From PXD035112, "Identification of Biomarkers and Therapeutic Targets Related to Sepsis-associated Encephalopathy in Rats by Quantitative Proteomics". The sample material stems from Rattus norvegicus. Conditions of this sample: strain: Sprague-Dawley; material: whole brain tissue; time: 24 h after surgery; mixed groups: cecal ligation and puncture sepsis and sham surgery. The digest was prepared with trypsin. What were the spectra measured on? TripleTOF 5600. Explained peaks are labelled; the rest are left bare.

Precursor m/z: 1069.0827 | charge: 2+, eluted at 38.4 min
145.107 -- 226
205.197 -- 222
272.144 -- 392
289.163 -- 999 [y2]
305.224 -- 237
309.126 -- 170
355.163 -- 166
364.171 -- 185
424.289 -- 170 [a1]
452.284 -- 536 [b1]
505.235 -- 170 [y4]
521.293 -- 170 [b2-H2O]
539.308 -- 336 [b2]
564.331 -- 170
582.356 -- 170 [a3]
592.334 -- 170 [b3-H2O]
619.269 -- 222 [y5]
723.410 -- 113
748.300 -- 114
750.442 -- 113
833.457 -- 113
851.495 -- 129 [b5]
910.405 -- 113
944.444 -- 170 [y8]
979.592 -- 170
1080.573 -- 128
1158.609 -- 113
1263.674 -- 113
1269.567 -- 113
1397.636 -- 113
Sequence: (itraq8)-FSALQQTLPVENTDNR (prob. 90%)
Modified residues: an iTRAQ 8-plex tag on the N-terminus | Error: +18.3 ppm | Explained intensity: 51% | Observed mass: 2136.151 Da